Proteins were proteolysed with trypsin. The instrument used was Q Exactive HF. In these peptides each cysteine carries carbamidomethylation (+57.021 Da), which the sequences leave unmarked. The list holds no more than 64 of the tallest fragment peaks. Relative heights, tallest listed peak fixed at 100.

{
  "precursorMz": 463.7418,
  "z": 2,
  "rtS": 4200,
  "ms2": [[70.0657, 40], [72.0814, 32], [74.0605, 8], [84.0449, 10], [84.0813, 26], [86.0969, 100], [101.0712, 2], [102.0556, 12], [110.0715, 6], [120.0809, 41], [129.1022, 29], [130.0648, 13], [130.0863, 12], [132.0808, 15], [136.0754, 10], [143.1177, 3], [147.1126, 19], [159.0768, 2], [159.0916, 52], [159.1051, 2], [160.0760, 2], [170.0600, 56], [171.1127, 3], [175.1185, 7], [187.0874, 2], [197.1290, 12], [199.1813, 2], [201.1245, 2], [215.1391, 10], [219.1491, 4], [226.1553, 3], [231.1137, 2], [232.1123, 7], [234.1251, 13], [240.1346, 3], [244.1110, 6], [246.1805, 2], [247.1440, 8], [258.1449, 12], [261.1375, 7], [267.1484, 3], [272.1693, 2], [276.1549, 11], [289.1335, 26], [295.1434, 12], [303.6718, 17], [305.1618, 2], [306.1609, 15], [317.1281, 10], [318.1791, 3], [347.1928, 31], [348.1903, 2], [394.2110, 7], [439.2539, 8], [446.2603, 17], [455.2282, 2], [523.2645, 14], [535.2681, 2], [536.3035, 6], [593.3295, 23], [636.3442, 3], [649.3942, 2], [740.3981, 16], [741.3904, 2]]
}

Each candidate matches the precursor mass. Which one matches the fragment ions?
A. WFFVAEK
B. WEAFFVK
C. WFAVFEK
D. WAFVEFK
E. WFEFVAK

A. Matched ions (b and y): 6 for A, 3 for B, 4 for C, 2 for D and 3 for E.

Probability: 99%
Ion assignments: 72.08 is V immonium, 84.04 is E-H2O immonium, 84.08 is K-NH3 immonium, 102.06 is E immonium, 120.08 is F immonium, 129.10 is y1-H2O, 130.09 is y1-NH3, 147.11 is y1, 159.09 is W immonium, 258.14 is y2-H2O, 276.15 is y2, 306.16 is a2, 318.18 is internal FVA, 347.19 is y3, 394.21 is internal FFV, 446.26 is y4, 455.23 is parent-NH3^2, 593.33 is y5, 740.40 is y6